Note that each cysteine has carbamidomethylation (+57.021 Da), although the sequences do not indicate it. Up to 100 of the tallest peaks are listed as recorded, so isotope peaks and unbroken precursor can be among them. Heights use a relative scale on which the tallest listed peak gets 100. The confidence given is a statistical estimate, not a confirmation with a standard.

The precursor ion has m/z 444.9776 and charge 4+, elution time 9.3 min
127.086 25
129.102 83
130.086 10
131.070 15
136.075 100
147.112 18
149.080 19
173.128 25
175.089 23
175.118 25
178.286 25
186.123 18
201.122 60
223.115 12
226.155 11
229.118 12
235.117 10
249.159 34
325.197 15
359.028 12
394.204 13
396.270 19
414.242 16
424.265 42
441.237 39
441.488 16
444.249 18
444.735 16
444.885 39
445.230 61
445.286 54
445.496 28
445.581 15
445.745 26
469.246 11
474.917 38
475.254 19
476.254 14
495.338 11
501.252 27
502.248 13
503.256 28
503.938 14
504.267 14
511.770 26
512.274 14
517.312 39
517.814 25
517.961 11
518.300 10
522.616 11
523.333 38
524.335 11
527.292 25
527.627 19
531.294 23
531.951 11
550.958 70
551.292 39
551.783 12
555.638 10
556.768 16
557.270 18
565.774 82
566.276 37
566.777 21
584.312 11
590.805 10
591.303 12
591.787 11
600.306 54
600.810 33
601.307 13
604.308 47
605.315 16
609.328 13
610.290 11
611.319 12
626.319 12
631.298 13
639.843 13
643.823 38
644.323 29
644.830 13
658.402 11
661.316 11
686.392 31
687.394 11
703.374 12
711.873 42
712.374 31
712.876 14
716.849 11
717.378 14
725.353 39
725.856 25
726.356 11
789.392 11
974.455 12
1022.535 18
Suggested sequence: VDLYSPKGQQDQDRK
Estimated confidence: 0.99
Other contenders: none
Formula: C75H121N23O27 | Monoisotopic mass: 1775.8802 Da | Matched intensity: 23% | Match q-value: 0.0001
Fragment assignments:
* 147.112 = y1
* 661.316 = y5
* 789.392 = y6
* 974.455 = y8
* 551.783 = y9^2
* 600.306 = y10^2
* 643.823 = y11^2
* 725.353 = y12^2
* 129.102 = y1-18
* 130.086 = y1-17
* 591.303 = y10-18^2
* 591.787 = y10-17^2
* 716.849 = y12-17^2
* 136.075 = immonium Y
* 600.810 = y10^2 13C
* 601.307 = y10^2 13C2
* 644.323 = y11^2 13C
* 644.830 = y11^2 13C2
* 725.856 = y12^2 13C
* 726.356 = y12^2 13C2

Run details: The origin of the sample is Mus musculus. Experimental condition: material: chromatoid body from testis; genotype: control (Smg6 floxed, Ngn3-Cre negative); extract: DDX4 immunoprecipitation (chromatoid body isolation). Protein digestion was performed with trypsin. MS instrument: LTQ Orbitrap Elite | fragmentation: HCD.